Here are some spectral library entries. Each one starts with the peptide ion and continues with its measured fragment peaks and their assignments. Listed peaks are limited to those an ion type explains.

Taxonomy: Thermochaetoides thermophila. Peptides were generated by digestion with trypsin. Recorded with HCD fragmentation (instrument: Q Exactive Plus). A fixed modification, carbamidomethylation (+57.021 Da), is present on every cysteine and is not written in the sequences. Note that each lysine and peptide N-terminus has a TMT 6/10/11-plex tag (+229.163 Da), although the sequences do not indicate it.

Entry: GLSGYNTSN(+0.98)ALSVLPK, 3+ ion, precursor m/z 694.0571
{136.075, 0.168} <Y immonium>
{230.169, 0.212} <whole tag>
{237.167, 0.042} <y2++>
{376.274, 0.308} <y1>
{473.327, 1.000} <y2>
{487.305, 0.057} <b3>
{544.327, 0.081} <b4>
{586.411, 0.234} <y3>
{685.479, 0.074} <y4>
{707.391, 0.202} <b5>
{772.512, 0.147} <y5>
{821.434, 0.226} <b6>
{922.480, 0.095} <b7>
{1009.514, 0.054} <b8>
{1124.538, 0.147} <b9>
{1195.576, 0.175} <b10>
{1377.683, 0.081} <b12-H2O>
Chance of being right: 99%

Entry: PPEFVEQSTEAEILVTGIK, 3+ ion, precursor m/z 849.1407
{120.080, 0.051} <F immonium>
{201.087, 0.120} <int(EA)>
{230.170, 0.190} <whole tag>
{231.097, 0.059} <int(TE)>
{240.097, 0.047} <int(EQ-H2O)>
{258.108, 0.101} <int(EQ)>
{302.133, 0.054} <int(TEA)>
{330.128, 0.050} <int(EAE)>
{376.275, 0.622} <y1>
{489.358, 0.320} <y2>
{546.380, 1.000} <y3>
{553.317, 0.092} <b3>
{647.428, 0.958} <y4>
{700.386, 0.221} <b4>
{746.496, 0.654} <y5>
{799.454, 0.603} <b5>
{859.579, 0.433} <y6>
{928.496, 0.469} <b6>
{972.664, 0.107} <y7>
{1056.548, 0.387} <b7>
{1125.568, 0.052} <b8-H2O>
{1143.586, 0.208} <b8>
{1226.625, 0.056} <b9-H2O>
{1244.634, 0.116} <b9>
{1373.676, 0.115} <b10>
{1573.749, 0.090} <b12>
Chance of being right: 99%